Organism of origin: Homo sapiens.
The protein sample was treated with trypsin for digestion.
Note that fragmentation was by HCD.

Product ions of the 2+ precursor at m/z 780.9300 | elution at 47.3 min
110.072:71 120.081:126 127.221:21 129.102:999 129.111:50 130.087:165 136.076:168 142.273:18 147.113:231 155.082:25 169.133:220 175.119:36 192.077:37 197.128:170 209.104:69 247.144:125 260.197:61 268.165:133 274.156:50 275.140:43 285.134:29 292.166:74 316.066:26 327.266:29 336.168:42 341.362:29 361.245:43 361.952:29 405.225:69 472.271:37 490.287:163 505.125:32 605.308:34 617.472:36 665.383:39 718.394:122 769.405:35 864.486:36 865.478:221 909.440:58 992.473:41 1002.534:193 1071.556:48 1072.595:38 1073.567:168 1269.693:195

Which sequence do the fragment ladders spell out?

The precursor has m/z 780.9300 and charge 2+, which gives a neutral mass of 1559.845 Da.

Here is the y series, read from the C-terminus and starting from water plus a proton (19.018):
y1 147.113: +128.095 = K
y2 260.197: +113.084 = L/I
y3 361.245: +101.048 = T
y4 490.287: +129.042 = a gap consistent with E
y5 605.308: +115.021 = D
y6 718.394: +113.086 = L/I
y7 865.478: +147.084 = F
y8 1002.534: +137.056 = H
y9 1073.567: +71.033 = A
y11 1269.693: +196.126 = tentatively P + V, order unknown
Between the last y ion and the whole peptide (MH+): 291.16 = tentatively K + Y, order unknown

b series from the N-terminal end, starting value H+ (1.007):
b2 292.166: +291.159 = tentatively K + Y, order unknown
b 1071.556: +779.390 = a gap, not read here

These steps get as far as <gap 291.159><gap 196.126>AHFLD<gap 129.042>TLK, leaving the gaps open. L = Leu or Ile.

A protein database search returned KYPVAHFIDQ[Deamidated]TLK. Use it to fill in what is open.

291.159 = KY (calculated 291.158)
196.126 = PV (calculated 196.121)
129.042 = Q[Deamidated] (calculated 129.043)
The whole peptide comes to 1559.835 Da, against 1559.845 measured.

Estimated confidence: probable, 90%
Annotated peaks:
110.072  imm. H
120.081  imm. F
129.102  y1-H2O
130.087  y1-NH3
136.076  imm. Y
147.113  y1
169.133  int PV-CO
197.128  int PV
209.104  int AH
260.197  y2
268.165  int PVA
274.156  b2-H2O
275.140  b2-NH3
285.134  int HF
292.166  b2
361.245  y3
405.225  int PVAH
472.271  y4-H2O
490.287  y4
605.308  y5
718.394  y6
865.478  y7
1002.534  y8
1071.556  b9
1073.567  y9
1269.693  y11